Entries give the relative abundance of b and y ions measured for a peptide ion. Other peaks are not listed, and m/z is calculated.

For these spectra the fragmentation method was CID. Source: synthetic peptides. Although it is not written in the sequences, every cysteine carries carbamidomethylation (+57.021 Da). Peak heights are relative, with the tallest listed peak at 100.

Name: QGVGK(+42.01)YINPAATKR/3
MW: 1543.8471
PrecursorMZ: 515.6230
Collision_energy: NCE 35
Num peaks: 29
175.119 3 y1
186.087 3 b2
238.153 3 y4 2+
285.156 10 b3
303.214 2 y2
322.198 38 y6 2+
338.177 2 b6 2+
342.177 59 b4
379.219 69 y7 2+
394.719 3 b7 2+
404.262 9 y3
435.761 52 y8 2+
451.740 3 b8 2+
475.299 27 y4
500.267 2 b9 2+
517.293 9 y9 2+
546.336 8 y5
571.304 1 b11 2+
602.346 31 y10 2+
621.828 2 b12 2+
630.857 100 y11 2+
643.389 93 y6
675.346 8 b6
680.391 20 y12 2+
685.875 1 b13 2+
708.902 7 y13 2+
757.432 49 y7
788.430 6 b7
902.473 5 b8

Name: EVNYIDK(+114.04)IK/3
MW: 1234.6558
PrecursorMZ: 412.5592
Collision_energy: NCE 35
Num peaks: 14
147.113 13 y1
229.118 2 b2
251.671 7 y3 2+
260.197 11 y2
309.184 59 y4 2+
365.727 100 y5 2+
447.258 57 y6 2+
488.740 11 b7 2+
502.335 5 y3
504.280 60 y7 2+
506.225 9 b4
617.362 19 y4
619.309 2 b5
730.446 2 y5

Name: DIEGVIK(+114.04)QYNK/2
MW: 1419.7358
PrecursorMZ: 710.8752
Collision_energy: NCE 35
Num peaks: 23
229.118 8 b2
261.156 8 y2
358.161 8 b3
415.182 23 b4
424.219 17 y3
454.253 5 y6 2+
503.788 2 y7 2+
514.251 50 b5
532.298 14 y8 2+
552.278 39 y4
580.801 1 b9 2+
596.820 49 y9 2+
627.335 26 b6
653.362 36 y10 2+
794.416 82 y5
869.473 20 b7
907.500 100 y6
997.531 11 b8
1006.568 10 y7
1063.589 42 y8
1160.595 12 b9
1192.632 10 y9
1274.638 11 b10

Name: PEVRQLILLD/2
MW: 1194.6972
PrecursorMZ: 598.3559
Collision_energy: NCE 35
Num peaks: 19
227.103 9 b2
247.129 8 y2
326.171 2 b3
360.213 6 y3
362.211 6 b6 2+
418.753 24 b7 2+
473.297 3 y4
475.295 100 b8 2+
482.272 6 b4
485.308 3 y8 2+
531.837 39 b9 2+
586.381 3 y5
610.331 2 b5
714.440 2 y6
723.415 10 b6
836.499 40 b7
870.541 1 y7
949.583 37 b8
969.609 2 y8

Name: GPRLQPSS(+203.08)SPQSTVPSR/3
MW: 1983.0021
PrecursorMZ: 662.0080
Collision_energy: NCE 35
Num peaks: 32
262.151 2 y2
311.183 4 b3
325.193 3 b6 2+
359.204 79 y3
368.709 5 b7 2+
436.235 100 y8 2+
458.272 23 y4
479.751 15 y9 2+
552.325 40 b5
557.280 4 b9 2+
559.320 22 y5
624.807 4 y10 2+
646.352 36 y6
649.378 29 b6
668.323 4 y11 2+
669.836 3 b11 2+
713.352 10 b12 2+
716.849 47 y12 2+
736.410 4 b7
763.876 4 b13 2+
774.410 3 y7
780.879 2 y13 2+
813.410 30 b14 2+
837.421 2 y14 2+
861.936 3 b15 2+
871.463 41 y8
905.453 5 b16 2+
915.471 2 y15 2+
958.495 8 y9
1026.521 4 b8
1113.553 17 b9
1335.639 1 y11

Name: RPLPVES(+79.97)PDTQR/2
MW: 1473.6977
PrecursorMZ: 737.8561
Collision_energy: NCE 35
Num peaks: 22
254.161 24 b2
303.178 4 y2
367.245 6 b3
404.225 53 y3
506.211 2 y8 2+
519.252 2 y4
554.737 1 y9 2+
563.366 7 b5
586.771 1 b10 2+
616.305 100 y5
659.806 4 y11 2+
692.409 27 b6
783.303 12 y6
859.407 2 b7
956.460 2 b8
1011.414 7 y8
1071.487 17 b9
1108.467 29 y9
1172.535 2 b10
1221.551 25 y10
1300.593 2 b11
1318.604 2 y11

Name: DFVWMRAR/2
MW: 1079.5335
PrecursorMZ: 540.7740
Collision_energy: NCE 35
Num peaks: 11
175.119 2 y1
246.156 1 y2
263.103 5 b2
360.192 3 y5 2+
362.171 2 b3
409.726 4 y6 2+
483.261 100 y7 2+
533.298 3 y4
719.377 3 y5
835.392 2 b6
906.429 2 b7